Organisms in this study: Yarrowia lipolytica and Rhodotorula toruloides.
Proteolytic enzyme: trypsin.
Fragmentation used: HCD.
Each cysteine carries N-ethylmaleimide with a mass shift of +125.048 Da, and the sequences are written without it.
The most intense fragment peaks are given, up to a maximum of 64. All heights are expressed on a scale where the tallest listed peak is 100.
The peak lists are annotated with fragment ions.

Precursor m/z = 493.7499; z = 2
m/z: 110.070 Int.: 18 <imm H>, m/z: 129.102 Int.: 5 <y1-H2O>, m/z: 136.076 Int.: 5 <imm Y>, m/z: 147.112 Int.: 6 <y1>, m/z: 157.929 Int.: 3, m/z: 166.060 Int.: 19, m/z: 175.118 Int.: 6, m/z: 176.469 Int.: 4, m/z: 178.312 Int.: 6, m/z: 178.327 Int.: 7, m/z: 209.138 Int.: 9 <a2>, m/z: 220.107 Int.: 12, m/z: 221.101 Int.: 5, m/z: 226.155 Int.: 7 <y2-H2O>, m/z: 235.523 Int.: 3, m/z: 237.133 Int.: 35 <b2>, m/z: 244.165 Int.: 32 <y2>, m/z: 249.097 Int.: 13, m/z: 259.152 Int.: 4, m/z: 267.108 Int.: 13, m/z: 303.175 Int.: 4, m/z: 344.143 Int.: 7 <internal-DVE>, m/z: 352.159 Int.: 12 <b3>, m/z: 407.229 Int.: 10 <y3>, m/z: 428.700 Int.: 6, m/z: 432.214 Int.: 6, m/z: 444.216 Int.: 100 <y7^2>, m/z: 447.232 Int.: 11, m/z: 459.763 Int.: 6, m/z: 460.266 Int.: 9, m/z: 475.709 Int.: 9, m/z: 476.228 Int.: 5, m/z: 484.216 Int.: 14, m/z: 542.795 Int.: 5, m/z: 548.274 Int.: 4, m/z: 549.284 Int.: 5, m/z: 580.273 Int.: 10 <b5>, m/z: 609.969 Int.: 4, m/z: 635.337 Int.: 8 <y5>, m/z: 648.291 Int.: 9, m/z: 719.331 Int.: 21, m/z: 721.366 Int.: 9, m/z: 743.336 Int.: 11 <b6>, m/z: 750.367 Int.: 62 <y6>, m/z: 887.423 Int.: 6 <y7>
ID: VHDVEYPK - 99%
Formula: C45H67N11O14; Calculated monoisotopic mass: 985.4869 Da; Error: -1.7 ppm; Matched intensity: 61%; Order not fixed by the main ion series: V4-E5